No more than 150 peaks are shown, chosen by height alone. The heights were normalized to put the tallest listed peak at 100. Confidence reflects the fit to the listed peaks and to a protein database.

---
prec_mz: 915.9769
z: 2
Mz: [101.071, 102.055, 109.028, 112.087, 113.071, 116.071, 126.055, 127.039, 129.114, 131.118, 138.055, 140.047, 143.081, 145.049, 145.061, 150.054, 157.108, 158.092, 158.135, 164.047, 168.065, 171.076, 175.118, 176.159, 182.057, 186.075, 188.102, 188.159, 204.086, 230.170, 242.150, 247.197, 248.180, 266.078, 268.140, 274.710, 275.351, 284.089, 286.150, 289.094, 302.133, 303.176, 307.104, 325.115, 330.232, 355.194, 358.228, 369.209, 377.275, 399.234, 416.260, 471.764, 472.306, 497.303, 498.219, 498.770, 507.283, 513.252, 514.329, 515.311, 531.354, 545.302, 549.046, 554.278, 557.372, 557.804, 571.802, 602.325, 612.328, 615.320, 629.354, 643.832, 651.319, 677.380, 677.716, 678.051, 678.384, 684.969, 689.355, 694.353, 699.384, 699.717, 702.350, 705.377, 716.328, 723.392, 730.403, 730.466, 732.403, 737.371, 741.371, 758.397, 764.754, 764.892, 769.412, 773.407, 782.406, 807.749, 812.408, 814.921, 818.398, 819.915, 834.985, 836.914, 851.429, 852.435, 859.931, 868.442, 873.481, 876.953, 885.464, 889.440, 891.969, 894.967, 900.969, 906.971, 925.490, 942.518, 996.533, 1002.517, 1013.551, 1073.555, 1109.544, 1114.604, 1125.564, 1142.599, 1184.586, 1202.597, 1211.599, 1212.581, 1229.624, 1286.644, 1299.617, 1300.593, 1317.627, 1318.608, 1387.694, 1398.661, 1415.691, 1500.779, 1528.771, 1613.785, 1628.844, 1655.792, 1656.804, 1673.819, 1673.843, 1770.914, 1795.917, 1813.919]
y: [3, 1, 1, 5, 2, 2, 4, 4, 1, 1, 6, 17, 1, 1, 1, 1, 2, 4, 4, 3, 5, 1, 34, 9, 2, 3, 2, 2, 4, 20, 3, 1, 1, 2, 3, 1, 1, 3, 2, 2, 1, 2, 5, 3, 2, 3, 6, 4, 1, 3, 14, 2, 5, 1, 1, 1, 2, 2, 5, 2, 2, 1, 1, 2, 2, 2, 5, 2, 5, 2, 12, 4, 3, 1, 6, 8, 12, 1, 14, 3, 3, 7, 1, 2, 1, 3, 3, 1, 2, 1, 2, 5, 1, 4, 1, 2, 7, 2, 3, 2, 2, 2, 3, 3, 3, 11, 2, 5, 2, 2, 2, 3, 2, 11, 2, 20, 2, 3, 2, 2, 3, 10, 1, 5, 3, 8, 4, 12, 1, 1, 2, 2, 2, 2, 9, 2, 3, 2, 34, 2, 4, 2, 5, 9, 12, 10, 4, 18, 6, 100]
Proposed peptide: [TMT6plex]-QRDEALAESGELQR
Posterior probability: 99%
Mods: a TMT 6/10/11-plex tag on the N-terminus | Chemical formula: C72[13C]4H128N23[15N]O28 | Calculated mass: 1829.9434 Da | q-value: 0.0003 | From protein: Spectrin beta chain (NEMVEDRAFT_v1g165235, A7S1C0) | Location: 1033-1046 | Organism: Nematostella vectensis | Neutral mass: 1829.939 Da | Stretches of unproven order: none
Ion assignments: 175.12: y1, 303.18: y2, 416.26: y3, 545.30: y4, 602.33: y5, 689.36: y6, 818.40: y7, 889.44: y8, 1002.52: y9, 1073.56: y10, 1202.60: y11, 1317.63: y12, 737.37: y13++, 358.23: b1, 514.33: b2, 629.35: b3, 758.40: b4, 942.52: b6, 1013.55: b7, 507.28: b7++, 1142.60: b8, 571.80: b8++, 1229.62: b9, 615.32: b9++, 1286.64: b10, 643.83: b10++, 1415.69: b11, 1528.77: b12, 764.89: b12++, 157.11: y1-H2O, 158.09: y1-NH3, 286.15: y2-NH3, 399.23: y3-NH3, 1184.59: y11-H2O, 1299.62: y12-H2O, 1300.59: y12-NH3, 497.30: b2-NH3, 612.33: b3-NH3, 741.37: b4-NH3, 812.41: b5-NH3, 925.49: b6-NH3, 996.53: b7-NH3, 498.77: b7-NH3++, 1125.56: b8-NH3, 1398.66: b11-NH3, 819.92: b13-H2O++, 330.23: a1, 730.40: a4, 1114.60: a8, 1387.69: a11, 1500.78: a12, 906.97: parent-H2O++, 101.07: Imm-Q, 102.06: Imm-E, 112.09: Imm-R-NH3, 129.11: Imm-R, 230.17: cleaved tag

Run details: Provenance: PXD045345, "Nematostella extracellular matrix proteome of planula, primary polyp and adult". Material from Nematostella vectensis was analysed. Conditions of this sample: material: decellularized mesoglea (extracellular matrix). Cleaved with trypsin. The data come from Q Exactive.